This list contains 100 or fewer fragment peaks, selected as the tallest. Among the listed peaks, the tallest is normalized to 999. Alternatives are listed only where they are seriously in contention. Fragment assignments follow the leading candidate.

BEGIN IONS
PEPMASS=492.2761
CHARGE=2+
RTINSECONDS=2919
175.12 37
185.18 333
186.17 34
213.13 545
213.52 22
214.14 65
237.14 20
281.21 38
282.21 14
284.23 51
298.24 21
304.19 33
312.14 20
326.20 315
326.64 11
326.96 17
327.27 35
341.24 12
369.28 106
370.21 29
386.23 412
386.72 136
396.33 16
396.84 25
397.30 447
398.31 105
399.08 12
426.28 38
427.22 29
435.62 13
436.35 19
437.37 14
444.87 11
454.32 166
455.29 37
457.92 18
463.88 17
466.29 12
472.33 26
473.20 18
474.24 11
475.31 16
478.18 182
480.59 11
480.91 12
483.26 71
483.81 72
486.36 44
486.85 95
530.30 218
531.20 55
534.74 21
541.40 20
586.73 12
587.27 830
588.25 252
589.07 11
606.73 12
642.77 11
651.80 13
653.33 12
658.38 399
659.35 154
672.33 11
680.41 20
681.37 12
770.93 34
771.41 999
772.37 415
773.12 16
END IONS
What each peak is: 175.12 -> y1, 185.18 -> a2, 213.13 -> b2, 298.24 -> a3, 304.19 -> y2, 326.20 -> b3, 369.28 -> a4, 386.23 -> y7²⁺, 397.30 -> b4, 398.31 -> b4 isotope, 426.28 -> a5, 454.32 -> b5, 455.29 -> b5 isotope, 483.26 -> p-H2O²⁺, 530.30 -> y4, 531.20 -> y4 isotope, 587.27 -> y5, 588.25 -> y5 isotope, 658.38 -> y6, 659.35 -> y6 isotope, 771.41 -> y7, 772.37 -> y7 isotope
Best match: LVLAGPEER
Probability correct: 99%
Next best: none
PTMs: none; Molecular formula: C43H74N12O14; Precursor error: -7.2 ppm; Matched intensity: 81%; Source protein: Glutathione-disulfide reductase (AB1Y20_002319, A0AB34JAR2); Residues: 423-431; Organism: Prymnesium parvum

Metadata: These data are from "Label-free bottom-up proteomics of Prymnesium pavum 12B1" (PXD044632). In terms of species, the sample is from Prymnesium parvum. Experimental condition: strain: 12B1; material: lyophilized cell pellet; extract: tryptic peptides (urea/SDS lysate). Proteolysis: trypsin. MS2 spectra: CID, acquired on Orbitrap Fusion. Low-resolution MS/MS; allow 0.5 m/z on fragment masses.